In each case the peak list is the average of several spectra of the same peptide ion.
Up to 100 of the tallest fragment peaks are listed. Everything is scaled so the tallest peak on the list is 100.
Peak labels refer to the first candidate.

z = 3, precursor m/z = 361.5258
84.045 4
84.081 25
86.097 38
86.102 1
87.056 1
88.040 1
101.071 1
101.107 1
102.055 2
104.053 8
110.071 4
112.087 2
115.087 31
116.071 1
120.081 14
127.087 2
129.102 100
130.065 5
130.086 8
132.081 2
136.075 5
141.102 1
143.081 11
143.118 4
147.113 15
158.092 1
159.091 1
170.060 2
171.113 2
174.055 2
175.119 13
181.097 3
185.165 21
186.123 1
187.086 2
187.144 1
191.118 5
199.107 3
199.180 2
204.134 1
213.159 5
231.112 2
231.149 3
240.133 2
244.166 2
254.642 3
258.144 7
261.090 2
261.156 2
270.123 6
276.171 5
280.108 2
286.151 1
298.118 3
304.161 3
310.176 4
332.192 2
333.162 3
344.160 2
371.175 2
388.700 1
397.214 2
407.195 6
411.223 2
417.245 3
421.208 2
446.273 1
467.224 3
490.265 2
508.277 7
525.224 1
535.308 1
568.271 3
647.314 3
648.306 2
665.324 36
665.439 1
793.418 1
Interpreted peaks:
175.119 y1
304.161 y2
467.224 y3
568.271 y4
665.324 y5
333.162 y5++
793.418 y6
397.214 y6++
143.081 b2
158.092 y1-NH3
286.151 y2-H2O
647.314 y5-H2O
388.700 y6-NH3++
115.087 a2
490.265 int. KPTY
84.045 Imm-E-H2O
84.081 Imm-K-NH3
101.107 Imm-K
102.055 Imm-E
112.087 Imm-R-NH3
120.081 Imm-F
136.075 Imm-Y
First choice: AAFKPTYER
Match probability: 99%
Modified residues: none
Calculated mass: 1081.5556 Da
Explained intensity: 35%
From protein: 6-carboxy-5,6,7,8-tetrahydropterin synthase (queD, P65870)
Species: Escherichia coli
Stretches of unproven order: none

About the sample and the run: Sample origin: Escherichia coli. Method used for fragmentation: HCD.